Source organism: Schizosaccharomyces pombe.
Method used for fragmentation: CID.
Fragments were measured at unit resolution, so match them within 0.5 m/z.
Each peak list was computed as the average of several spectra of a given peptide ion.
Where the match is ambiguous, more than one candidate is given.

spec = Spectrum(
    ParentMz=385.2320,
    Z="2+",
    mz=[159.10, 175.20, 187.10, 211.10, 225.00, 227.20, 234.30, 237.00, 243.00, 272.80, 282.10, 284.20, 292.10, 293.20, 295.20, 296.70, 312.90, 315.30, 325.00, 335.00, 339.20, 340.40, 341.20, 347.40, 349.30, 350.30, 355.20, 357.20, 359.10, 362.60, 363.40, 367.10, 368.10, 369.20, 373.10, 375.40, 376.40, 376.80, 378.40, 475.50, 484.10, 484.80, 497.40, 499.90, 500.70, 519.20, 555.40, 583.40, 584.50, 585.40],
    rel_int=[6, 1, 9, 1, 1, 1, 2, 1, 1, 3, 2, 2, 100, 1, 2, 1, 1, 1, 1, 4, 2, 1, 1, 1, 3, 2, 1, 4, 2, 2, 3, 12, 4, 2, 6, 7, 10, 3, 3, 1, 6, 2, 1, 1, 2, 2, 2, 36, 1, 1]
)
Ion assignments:
* 292.10 = y5^2
* 583.40 = y5
* 376.40 = parent-H2O^2
* 187.10 = b2
* 373.10 = y3
* 159.10 = a2
* 584.50 = y5 13C
Likeliest peptide: SVPLPTR
P(correct): 70%